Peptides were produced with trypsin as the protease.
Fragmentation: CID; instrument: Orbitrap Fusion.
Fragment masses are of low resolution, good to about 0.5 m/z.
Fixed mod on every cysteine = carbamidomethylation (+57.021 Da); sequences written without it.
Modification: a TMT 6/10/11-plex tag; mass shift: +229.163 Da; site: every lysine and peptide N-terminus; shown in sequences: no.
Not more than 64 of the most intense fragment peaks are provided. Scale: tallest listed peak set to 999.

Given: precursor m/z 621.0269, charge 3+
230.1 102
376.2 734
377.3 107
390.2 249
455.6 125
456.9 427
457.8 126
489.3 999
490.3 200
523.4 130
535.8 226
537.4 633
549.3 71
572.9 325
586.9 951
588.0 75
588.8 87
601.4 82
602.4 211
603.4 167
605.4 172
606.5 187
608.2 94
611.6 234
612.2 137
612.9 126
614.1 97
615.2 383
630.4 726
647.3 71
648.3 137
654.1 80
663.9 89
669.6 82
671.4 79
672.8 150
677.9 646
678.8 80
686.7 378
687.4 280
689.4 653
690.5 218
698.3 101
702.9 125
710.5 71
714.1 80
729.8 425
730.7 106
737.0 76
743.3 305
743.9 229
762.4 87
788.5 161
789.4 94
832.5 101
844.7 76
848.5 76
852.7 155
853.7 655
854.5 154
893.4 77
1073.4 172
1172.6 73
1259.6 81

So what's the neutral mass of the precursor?
1860.059 Da, i.e. (m/z − 1.00728) × 3.

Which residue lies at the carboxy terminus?
Residue: lysine (K).

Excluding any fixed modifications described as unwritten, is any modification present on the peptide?
No, there is none to report.

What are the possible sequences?
- TRYEMYVSILK: 99%

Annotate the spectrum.
376.2 y1
489.3 y2
602.4 y3
689.4 y4
788.5 y5
606.5 y8(2+)
390.2 b4(2+)
455.6 b5(2+)
1073.4 b6
537.4 b6(2+)
1172.6 b7
586.9 b7(2+)
1259.6 b8
630.4 b8(2+)
686.7 b9(2+)
743.3 b10(2+)
671.4 y4-18
762.4 b4-17
893.4 b5-17
677.9 b9-18(2+)
615.2 precursor-18(3+)
377.3 y1 13C
490.3 y2 13C
690.5 y4 13C
789.4 y5 13C

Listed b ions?
b4, b5, b6, b7, b8, b9 and b10.

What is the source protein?
PH and SEC7 domain-containing protein 3 (PSD3, Q9NYI0), residues 979 to 989.